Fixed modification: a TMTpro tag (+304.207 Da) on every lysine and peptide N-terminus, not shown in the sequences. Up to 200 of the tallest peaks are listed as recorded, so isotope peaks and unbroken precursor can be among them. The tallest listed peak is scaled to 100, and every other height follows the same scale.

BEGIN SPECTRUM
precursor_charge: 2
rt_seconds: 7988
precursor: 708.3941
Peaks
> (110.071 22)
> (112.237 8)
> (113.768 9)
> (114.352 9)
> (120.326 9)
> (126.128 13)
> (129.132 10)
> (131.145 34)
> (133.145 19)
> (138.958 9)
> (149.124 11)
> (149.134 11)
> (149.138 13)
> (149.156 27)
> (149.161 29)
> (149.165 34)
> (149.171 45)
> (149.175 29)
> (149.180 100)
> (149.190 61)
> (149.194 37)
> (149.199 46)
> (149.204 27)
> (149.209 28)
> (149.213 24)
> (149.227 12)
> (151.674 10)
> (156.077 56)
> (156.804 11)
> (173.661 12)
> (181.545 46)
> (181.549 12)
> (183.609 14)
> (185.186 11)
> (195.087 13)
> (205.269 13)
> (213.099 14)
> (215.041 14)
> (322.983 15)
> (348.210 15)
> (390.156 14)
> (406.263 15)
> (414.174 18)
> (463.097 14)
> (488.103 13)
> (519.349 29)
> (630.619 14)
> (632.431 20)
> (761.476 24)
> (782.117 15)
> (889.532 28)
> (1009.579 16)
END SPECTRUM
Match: TLLEQLGGSGH (0.99)
Modifications: only the fixed ones | Formula: C55[13C]7H103N15[15N]2O20 | Backbone bonds with an ion: 8 of 10 | Source protein: NLR family member X1 (Nlrx1, Q3TL44) | Organism: Mus musculus
Fragment ions:
mz,ion
110.071,imm H
126.128,reporter
129.132,reporter
131.145,reporter
133.145,reporter
156.077,y1
195.087,y2-H2O
213.099,y2
406.263,b1
414.174,y5
519.349,b2
632.431,b3
761.476,b4
889.532,b5

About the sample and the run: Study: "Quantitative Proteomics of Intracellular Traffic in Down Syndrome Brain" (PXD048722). Sample organism: Mus musculus. Sample conditions: strain: Ts65Dn x B6C3F1 offspring; material: cerebral cortex synaptic fraction; extract: Triton-insoluble synaptic fraction. For digestion, trypsin was used. Instrument for these spectra: Orbitrap Fusion.